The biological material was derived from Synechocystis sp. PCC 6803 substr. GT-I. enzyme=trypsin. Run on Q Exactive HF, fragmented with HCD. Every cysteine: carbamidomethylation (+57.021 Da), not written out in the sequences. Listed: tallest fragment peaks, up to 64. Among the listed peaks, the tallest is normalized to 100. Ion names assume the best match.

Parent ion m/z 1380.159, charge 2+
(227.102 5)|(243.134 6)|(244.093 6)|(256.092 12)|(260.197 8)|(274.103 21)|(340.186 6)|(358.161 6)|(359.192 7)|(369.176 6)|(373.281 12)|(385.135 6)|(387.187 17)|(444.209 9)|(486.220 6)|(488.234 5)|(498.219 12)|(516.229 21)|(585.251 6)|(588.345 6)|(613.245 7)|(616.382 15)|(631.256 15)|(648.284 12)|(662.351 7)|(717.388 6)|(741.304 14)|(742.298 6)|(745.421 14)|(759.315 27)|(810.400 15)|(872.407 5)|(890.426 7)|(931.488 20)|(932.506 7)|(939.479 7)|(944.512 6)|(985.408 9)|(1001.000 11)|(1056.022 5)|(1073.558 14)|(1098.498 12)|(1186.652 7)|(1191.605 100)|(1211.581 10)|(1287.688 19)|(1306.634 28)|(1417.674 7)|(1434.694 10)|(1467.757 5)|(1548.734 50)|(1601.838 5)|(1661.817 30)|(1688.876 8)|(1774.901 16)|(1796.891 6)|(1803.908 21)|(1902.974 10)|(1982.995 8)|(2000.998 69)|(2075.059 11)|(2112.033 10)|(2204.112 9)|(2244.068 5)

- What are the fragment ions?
  260.20 is y2; 373.28 is y3; 616.38 is y5; 745.42 is y6; 931.49 is y8; 1191.61 is y10; 1306.63 is y11; 1434.69 is y12; 1548.73 is y13; 1661.82 is y14; 1774.90 is y15; 2001.00 is y17; 1001.00 is y17 2+; 2244.07 is y19; 274.10 is b3; 387.19 is b4; 516.23 is b5; 631.26 is b6; 759.32 is b7; 985.41 is b9; 1098.50 is b10; 1211.58 is b11; 1417.67 is y12-NH3; 1983.00 is y17-H2O; 2112.03 is y18-NH3; 1056.02 is y18-H2O 2+; 256.09 is b3-H2O; 369.18 is b4-H2O; 498.22 is b5-H2O; 613.25 is b6-H2O; 741.30 is b7-H2O; 359.19 is a4; 488.23 is a5; 227.10 is internal PE; 243.13 is internal LE; 244.09 is internal DQ; 340.19 is internal PEL; 358.16 is internal LED; 486.22 is internal LEDQ

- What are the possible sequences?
  N[+0.9840]SALEDQPELLNQDPYGEEGWLIK
Match probability: 98%